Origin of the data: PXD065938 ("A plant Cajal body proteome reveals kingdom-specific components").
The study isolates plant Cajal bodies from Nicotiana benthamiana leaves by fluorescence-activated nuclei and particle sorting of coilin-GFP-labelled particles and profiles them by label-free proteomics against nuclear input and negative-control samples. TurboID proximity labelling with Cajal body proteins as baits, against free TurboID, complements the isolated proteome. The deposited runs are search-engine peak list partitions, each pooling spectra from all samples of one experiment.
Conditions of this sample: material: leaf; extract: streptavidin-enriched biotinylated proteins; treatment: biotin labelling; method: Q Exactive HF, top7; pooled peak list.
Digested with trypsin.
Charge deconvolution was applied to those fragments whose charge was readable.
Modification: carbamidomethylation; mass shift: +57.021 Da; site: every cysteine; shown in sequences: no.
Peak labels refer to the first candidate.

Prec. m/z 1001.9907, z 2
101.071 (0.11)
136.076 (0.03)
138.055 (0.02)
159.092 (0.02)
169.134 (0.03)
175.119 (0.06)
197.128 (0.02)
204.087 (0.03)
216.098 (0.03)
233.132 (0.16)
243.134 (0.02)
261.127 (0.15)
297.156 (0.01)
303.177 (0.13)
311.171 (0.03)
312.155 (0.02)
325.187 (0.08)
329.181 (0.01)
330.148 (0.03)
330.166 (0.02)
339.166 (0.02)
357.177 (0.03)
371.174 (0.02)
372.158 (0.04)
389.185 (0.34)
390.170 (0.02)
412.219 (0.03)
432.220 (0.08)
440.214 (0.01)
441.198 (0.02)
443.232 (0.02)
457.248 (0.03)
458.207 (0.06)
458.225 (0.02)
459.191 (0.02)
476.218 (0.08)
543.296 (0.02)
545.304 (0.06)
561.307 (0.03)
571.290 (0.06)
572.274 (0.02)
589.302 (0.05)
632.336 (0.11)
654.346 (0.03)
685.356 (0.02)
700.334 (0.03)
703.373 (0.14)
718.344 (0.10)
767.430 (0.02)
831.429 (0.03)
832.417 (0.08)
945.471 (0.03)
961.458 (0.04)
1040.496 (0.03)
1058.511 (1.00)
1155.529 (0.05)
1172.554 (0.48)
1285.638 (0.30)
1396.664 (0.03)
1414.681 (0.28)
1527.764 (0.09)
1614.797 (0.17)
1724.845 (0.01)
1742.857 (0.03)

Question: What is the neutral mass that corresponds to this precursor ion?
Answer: 2001.967 Da, where the mass equals 2 times (m/z − 1.00728).

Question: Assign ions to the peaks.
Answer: 175.119: y1 +R, 303.177: y2 +Q, 432.220: y3 +E, 545.304: y4 +L, 632.336: y5 +S, 703.373: y6 +A, 832.417: y7 +E, 961.458: y8 +E, 1058.511: y9 +P, 1172.554: y10 +N, 1285.638: y11 +L, 1414.681: y12 +E, 1527.764: y13 +L, 1614.797: y14 +S, 1742.857: y15 +Q, 261.127: b2 +M[Oxidation]L, 389.185: b3 +Q, 476.218: b4 +S, 589.302: b5 +L, 718.344: b6 +E, 831.429: b7 +L, 945.471: b8 +N, 685.356: y6-18, 1040.496: y9-18, 1155.529: y10-17, 1396.664: y12-18, 1724.845: y15-18, 197.128: b2-64, 325.187: b3-64, 371.174: b3-18, 372.158: b3-17, 412.219: b4-64, 458.207: b4-18, 459.191: b4-17, 571.290: b5-18, 572.274: b5-17, 654.346: b6-64, 700.334: b6-18, 767.430: b7-64, 233.132: a2, 561.307: a5, 216.098: QS internal, 243.134: LE internal, 311.171: LQS-18 internal, 312.155: SLE-18 internal, 329.181: LQS internal, 330.166: SLE internal, 339.166: ELN-18 internal, 357.177: ELN internal, 458.225: QSLE internal, 101.071: immonium Q

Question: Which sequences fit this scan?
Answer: M[Oxidation]LQSLELNPEEASLEQR
How sure: 0.99

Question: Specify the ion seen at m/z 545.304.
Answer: mz=545.304; ion=y4; description=the last 4 residues (LEQR), charge 1+

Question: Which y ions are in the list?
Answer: y1, y2, y3, y4, y5, y6, y7, y8, y9, y10, y11, y12, y13, y14 and y15.

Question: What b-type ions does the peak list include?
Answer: b2, b3, b4, b5, b6, b7 and b8.

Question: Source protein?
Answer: Uncharacterized protein LOC104216841 isoform X1 (LOC104216841, A0A1U7VTN0, Nicotiana sylvestris), residues 372 to 388.